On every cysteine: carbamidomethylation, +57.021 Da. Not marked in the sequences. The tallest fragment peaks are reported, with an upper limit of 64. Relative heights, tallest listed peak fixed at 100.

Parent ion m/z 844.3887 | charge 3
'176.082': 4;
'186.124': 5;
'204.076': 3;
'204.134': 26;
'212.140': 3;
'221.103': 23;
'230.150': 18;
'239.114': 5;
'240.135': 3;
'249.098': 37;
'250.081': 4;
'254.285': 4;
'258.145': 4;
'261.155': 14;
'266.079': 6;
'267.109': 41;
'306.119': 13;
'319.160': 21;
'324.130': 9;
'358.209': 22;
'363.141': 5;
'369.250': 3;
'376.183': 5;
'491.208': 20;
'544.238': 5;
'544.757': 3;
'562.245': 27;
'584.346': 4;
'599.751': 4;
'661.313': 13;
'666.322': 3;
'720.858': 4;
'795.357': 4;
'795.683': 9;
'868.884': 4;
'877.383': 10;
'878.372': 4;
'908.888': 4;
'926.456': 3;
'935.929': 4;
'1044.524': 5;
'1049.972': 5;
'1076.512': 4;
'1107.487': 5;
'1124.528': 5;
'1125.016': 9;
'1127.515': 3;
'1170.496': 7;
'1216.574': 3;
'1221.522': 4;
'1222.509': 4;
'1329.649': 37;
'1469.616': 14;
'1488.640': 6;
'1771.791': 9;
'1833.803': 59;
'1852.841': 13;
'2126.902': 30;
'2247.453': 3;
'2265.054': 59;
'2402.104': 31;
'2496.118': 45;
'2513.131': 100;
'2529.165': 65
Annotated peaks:
- 204.134: y2
- 319.160: y3
- 491.208: y5
- 562.245: y6
- 661.313: y7
- 1044.524: y11
- 1216.574: y13
- 926.456: y18(2+)
- 2265.054: y23
- 2402.104: y24
- 267.109: b2
- 324.130: b3
- 1771.791: b17
- 935.929: b18(2+)
- 186.124: y2-H2O
- 544.238: y6-H2O
- 1124.528: y23-NH3(2+)
- 249.098: b2-H2O
- 306.119: b3-H2O
- 363.141: b4-H2O
- 599.751: b11-H2O(2+)
- 1469.616: b14-H2O
- 877.383: b17-H2O(2+)
- 1852.841: b18-H2O
- 239.114: a2
Peptide: EHGGPSDENRHVGDLGNVVAGDDGK
Confidence in the match: 0.99
Modifications: none | Elemental formula: C102H159N35O41 | Calculated monoisotopic mass: 2530.1433 Da | Share of listed intensity explained: 42% | Cleavages seen: 12 of 24 | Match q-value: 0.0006 | Source protein: Superoxide dismutase [Cu-Zn] (NEMVEDRAFT_v1g165732, A7S2P2) | Location: 71-95 | Species: Nematostella vectensis | Observed mass: 2530.144 Da | Residues the ladder does not order: G4-D7, E8-V12, G13-D14, L15-N17, G21-D22, G24-K25

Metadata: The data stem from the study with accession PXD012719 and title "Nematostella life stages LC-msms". The sample was prepared from Nematostella vectensis. The sample was digested using trypsin. The peptides were measured on Q Exactive. The peak lists were processed by MaxQuant, which moves fragments of known charge to their 1+ m/z.